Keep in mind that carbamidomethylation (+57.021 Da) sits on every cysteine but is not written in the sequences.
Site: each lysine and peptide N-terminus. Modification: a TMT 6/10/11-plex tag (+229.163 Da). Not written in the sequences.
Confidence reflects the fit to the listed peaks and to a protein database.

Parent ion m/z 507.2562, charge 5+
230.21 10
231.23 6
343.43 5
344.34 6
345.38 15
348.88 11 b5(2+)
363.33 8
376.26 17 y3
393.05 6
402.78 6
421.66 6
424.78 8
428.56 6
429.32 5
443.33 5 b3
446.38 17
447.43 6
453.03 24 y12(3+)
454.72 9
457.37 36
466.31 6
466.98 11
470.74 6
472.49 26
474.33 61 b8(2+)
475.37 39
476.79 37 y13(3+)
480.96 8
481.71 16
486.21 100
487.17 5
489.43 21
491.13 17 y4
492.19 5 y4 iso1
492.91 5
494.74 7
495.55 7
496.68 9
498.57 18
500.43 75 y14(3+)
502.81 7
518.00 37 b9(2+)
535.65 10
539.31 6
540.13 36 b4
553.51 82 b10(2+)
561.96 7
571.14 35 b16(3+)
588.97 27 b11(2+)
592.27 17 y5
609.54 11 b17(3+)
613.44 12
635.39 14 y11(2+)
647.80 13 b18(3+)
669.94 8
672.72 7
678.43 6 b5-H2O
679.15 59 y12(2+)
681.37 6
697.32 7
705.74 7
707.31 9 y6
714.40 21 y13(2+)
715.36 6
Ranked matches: {"AAAPRPPGSAASGRPHDDTDSNR": "confident"}
Elemental formula: C100[13C]4H167N36[15N]O37; Monoisotopic mass: 2531.2428 Da; Mass error: +0.7 ppm; Share of listed intensity explained: 54%; Bonds covered: 13 of 22; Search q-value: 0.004; Protein: WAS/WASL-interacting protein family member 2 (Wipf2, Q6PEV3); Residues: 120-142

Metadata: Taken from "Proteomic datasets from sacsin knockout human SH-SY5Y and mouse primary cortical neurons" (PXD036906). The origin of the sample is Mus musculus. The sample was digested using trypsin. Note that fragmentation was by CID. MS2 resolution: low (0.5 m/z tolerance).